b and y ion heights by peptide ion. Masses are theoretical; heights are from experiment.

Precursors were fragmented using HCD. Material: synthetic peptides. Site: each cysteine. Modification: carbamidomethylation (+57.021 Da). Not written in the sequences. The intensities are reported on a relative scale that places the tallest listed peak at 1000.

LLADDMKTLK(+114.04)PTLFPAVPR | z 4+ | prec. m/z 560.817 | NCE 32
[
175.119 = 30 <y1>
227.175 = 180 <b2>
270.169 = 390 <y5²⁺>
272.172 = 80 <y2>
298.213 = 20 <b3>
343.703 = 50 <y6²⁺>
371.240 = 70 <y3>
413.239 = 10 <b4>
442.277 = 200 <y4>
499.295 = 20 <y9²⁺>
528.266 = 10 <b5>
539.330 = 1000 <y5>
620.364 = 10 <y10²⁺>
622.339 = 30 <b10²⁺>
659.307 = 10 <b6>
686.398 = 160 <y6>
721.390 = 20 <b12²⁺>
787.402 = 10 <b7>
799.482 = 60 <y7>
888.450 = 20 <b8>
900.530 = 30 <y8>
997.583 = 110 <y9>
1001.534 = 10 <b9>
1243.672 = 20 <b10>
]

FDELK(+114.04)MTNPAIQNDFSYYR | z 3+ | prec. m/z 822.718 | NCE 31
[
175.119 = 120 <y1>
263.103 = 330 <b2>
338.182 = 90 <y2>
374.187 = 60 <b5²⁺>
392.145 = 290 <b3>
501.246 = 140 <y3>
505.229 = 130 <b4>
546.741 = 50 <y8²⁺>
547.253 = 80 <b8²⁺>
588.278 = 250 <y4>
595.779 = 50 <b9²⁺>
603.283 = 20 <y9²⁺>
631.298 = 60 <b10²⁺>
687.328 = 340 <y11²⁺>
687.840 = 220 <b11²⁺>
735.346 = 440 <y5>
747.367 = 170 <b5>
850.373 = 310 <y6>
860.393 = 20 <y14²⁺>
878.408 = 70 <b6>
964.416 = 820 <y7>
979.455 = 70 <b7>
981.462 = 80 <y15²⁺>
1092.474 = 1000 <y8>
1093.498 = 680 <b8>
1205.559 = 590 <y9>
1261.588 = 120 <b10>
1276.596 = 90 <y10>
1373.648 = 180 <y11>
1374.672 = 160 <b11>
1487.691 = 30 <y12>
1588.739 = 20 <y13>
1719.780 = 20 <y14>
]

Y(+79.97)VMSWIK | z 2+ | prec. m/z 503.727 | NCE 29
[
147.113 = 180 <y1>
260.197 = 140 <y2>
343.105 = 260 <b2>
446.276 = 90 <y3>
474.146 = 40 <b3>
533.308 = 380 <y4>
561.178 = 20 <b4>
664.349 = 1000 <y5>
763.417 = 120 <y6>
]

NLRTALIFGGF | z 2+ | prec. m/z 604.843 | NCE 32
[
166.086 = 820 <y1>
223.108 = 460 <y2>
228.134 = 10 <b2>
280.129 = 210 <y3>
335.206 = 20 <b6²⁺>
384.235 = 40 <b3>
391.748 = 20 <b7²⁺>
427.198 = 180 <y4>
485.283 = 10 <b4>
540.282 = 20 <y5>
556.320 = 80 <b5>
669.404 = 590 <b6>
782.488 = 1000 <b7>
929.557 = 380 <b8>
981.552 = 30 <y9>
986.578 = 260 <b9>
1043.600 = 180 <b10>
]

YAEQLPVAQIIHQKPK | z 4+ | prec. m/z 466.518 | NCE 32
[
147.113 = 70 <y1>
235.108 = 490 <b2>
244.166 = 550 <y2>
319.193 = 70 <y5²⁺>
364.150 = 390 <b3>
372.261 = 140 <y3>
375.735 = 40 <y6²⁺>
420.259 = 400 <y11³⁺>
432.277 = 70 <y7²⁺>
492.209 = 600 <b4>
496.306 = 80 <y8²⁺>
500.319 = 150 <y4>
531.825 = 920 <y9²⁺>
581.359 = 460 <y10²⁺>
605.293 = 250 <b5>
629.885 = 1000 <y11²⁺>
637.378 = 390 <y5>
686.427 = 30 <y12²⁺>
702.346 = 60 <b6>
750.462 = 320 <y6>
863.546 = 230 <y7>
991.605 = 80 <y8>
1062.642 = 210 <y9>
1161.710 = 30 <y10>
]

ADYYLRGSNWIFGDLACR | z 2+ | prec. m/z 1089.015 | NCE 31
[
175.119 = 70 <y1>
335.150 = 10 <y2>
350.135 = 30 <b3>
513.198 = 20 <b4>
519.271 = 290 <y4>
691.319 = 20 <y6>
776.378 = 10 <y13²⁺>
782.383 = 30 <b6>
838.388 = 40 <y7>
914.452 = 10 <y15²⁺>
951.472 = 20 <y8>
995.983 = 1000 <y16²⁺>
1040.480 = 20 <b9>
1137.551 = 20 <y9>
1226.559 = 20 <b10>
1251.594 = 10 <y10>
1338.626 = 20 <y11>
1339.643 = 30 <b11>
1395.647 = 80 <y12>
1486.711 = 20 <b12>
1543.733 = 10 <b13>
1658.760 = 180 <b14>
]

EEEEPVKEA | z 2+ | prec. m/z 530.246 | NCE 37
[
219.098 = 38 <y2>
259.092 = 612 <b2>
272.160 = 188 <y5²⁺>
347.193 = 1000 <y3>
388.135 = 62 <b3>
446.261 = 125 <y4>
517.178 = 12 <b4>
543.314 = 888 <y5>
672.356 = 62 <y6>
801.399 = 75 <y7>
930.441 = 25 <y8>
]

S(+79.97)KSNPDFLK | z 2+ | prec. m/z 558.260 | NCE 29
[
147.113 = 450 <y1>
260.197 = 170 <y2>
407.265 = 340 <y3>
474.761 = 50 <y8²⁺>
522.292 = 30 <y4>
619.345 = 520 <y5>
709.255 = 50 <b6>
733.388 = 660 <y6>
820.420 = 1000 <y7>
856.324 = 30 <b7>
]